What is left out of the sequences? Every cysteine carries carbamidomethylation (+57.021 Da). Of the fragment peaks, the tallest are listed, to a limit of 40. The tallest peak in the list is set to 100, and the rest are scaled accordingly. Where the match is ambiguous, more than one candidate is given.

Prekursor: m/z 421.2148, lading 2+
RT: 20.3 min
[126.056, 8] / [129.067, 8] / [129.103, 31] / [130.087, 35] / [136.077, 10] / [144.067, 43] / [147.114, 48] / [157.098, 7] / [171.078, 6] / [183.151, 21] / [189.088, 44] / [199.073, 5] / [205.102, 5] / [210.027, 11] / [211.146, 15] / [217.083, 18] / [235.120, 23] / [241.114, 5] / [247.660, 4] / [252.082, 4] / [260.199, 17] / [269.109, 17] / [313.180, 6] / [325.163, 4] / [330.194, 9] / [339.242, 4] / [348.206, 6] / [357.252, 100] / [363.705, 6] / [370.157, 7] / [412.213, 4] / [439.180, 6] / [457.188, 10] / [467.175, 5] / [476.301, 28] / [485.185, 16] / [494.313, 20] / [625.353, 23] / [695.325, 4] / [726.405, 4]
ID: DTMHPLK
ID confidence: 99%
Other possibilities: n/a
PTMs: none
Theoretical neutral mass: 840.4164 Da
Mass error: -1.6 ppm
Measured neutral mass: 840.415 Da
Residues the ladder does not order: none
Annotation:
147.11  y1
260.20  y2
357.25  y3
494.31  y4
247.66  y4++
625.35  y5
313.18  y5++
726.41  y6
363.71  y6++
217.08  b2
485.19  b4
695.33  b6
129.10  y1-H2O
130.09  y1-NH3
339.24  y3-H2O
476.30  y4-H2O
199.07  b2-H2O
467.18  b4-H2O
189.09  a2
457.19  a4
412.21  prec-H2O++
183.15  PL-CO internal
211.15  PL internal
235.12  HP internal
241.11  MH-CO internal
269.11  MH internal
348.21  HPL internal
370.16  TMH internal

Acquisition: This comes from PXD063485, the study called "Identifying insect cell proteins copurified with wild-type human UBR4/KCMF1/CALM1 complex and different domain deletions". The sample was taken from Trichoplusia ni. Conditions of this sample: strain: High Five cells; material: purified recombinant human UBR4/KCMF1/CALM1 complex with copurified insect proteins; extract: HisTrap affinity and size-exclusion purification. The sample was digested using trypsin. Acquisition: HCD on Orbitrap Exploris 480.